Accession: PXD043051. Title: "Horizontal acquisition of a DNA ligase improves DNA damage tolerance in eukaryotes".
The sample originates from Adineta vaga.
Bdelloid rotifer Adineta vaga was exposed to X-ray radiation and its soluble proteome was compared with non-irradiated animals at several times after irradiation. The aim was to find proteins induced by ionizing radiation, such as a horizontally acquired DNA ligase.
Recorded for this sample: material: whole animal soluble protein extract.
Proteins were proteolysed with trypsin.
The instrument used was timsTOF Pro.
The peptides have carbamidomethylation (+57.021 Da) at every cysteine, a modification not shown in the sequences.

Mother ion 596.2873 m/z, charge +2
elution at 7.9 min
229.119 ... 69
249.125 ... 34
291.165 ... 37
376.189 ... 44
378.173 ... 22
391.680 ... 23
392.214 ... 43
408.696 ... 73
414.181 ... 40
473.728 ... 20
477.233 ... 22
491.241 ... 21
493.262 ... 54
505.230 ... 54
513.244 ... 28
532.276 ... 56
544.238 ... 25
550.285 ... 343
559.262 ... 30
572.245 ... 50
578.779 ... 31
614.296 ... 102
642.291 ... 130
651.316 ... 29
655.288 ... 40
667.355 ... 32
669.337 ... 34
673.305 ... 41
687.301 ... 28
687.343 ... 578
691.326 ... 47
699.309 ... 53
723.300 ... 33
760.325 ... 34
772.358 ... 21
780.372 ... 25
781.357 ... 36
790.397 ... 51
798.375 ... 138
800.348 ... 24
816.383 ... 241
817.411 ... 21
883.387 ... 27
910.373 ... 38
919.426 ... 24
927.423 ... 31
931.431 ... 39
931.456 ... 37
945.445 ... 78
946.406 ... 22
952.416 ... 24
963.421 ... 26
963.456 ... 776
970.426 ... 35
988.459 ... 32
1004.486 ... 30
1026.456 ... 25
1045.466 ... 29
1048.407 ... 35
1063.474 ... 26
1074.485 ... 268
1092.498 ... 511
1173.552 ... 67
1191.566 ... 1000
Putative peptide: VEFEHGTTSGK [almost certain]
Chemical formula: C51H78N14O19
Monoisotopic mass: 1190.5568 Da
Precursor mass error: +2.8 ppm
Explained intensity: 80%
Backbone bonds with an ion: 9 of 10
Precursor neutral mass: 1190.560 Da
Assigned peaks: 291.165 is y3; 392.214 is y4; 493.262 is y5; 550.285 is y6; 687.343 is y7; 816.383 is y8; 408.696 is y8^2; 963.456 is y9; 1092.498 is y10; 229.119 is b2; 376.189 is b3; 505.230 is b4; 642.291 is b5; 699.309 is b6; 1045.466 is b10; 532.276 is y6-H2O; 669.337 is y7-H2O; 798.375 is y8-H2O; 945.445 is y9-H2O; 1074.485 is y10-H2O; 391.680 is b7-H2O^2; 883.387 is b8-H2O; 970.426 is b9-H2O; 477.233 is a4; 614.296 is a5; 1191.566 is prec; 414.181 is int. FEH